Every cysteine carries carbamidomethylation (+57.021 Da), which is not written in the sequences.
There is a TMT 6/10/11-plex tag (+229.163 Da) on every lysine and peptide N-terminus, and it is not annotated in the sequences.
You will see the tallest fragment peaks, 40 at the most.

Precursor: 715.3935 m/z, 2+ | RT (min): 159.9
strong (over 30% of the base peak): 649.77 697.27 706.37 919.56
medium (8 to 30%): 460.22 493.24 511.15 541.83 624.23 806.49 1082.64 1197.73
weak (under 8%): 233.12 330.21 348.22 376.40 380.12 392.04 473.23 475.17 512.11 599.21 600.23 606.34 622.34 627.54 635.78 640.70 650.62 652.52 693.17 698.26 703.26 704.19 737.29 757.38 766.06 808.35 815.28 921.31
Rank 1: STGFALIYDTL, probability 0.99
Mods: only the fixed ones
Error: +1.5 ppm
Cleavages seen: 7 of 10
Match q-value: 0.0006
Taxon: Paratrimastix pyriformis
Neutral mass: 1428.772 Da
Peptide ends: one end was not made by the enzyme
Order not fixed by the main ion series: S1-G3, T10-L11
Labelled peaks:
ion	m/z
y2	233.12
y3-H2O	330.21
y3	348.22
b3	475.17
y4-H2O	493.24
y4	511.15
y4 iso1	512.11
y5-H2O	606.34
b4	622.34
y5	624.23
parent-H2O 2+	706.37
y6	737.29
b6	806.49
y7	808.35
b7	919.56
b8	1082.64
b9	1197.73

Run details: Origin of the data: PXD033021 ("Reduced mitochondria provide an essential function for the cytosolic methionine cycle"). The sample material stems from Paratrimastix pyriformis. Sample conditions: material: cells; tmt channels: differential centrifugation subcellular fractions (LOPIT). Digestion was done with trypsin. For these measurements the instrument was Orbitrap Fusion and fragmentation was done by CID. Fragment m/z values are accurate only to about 0.5.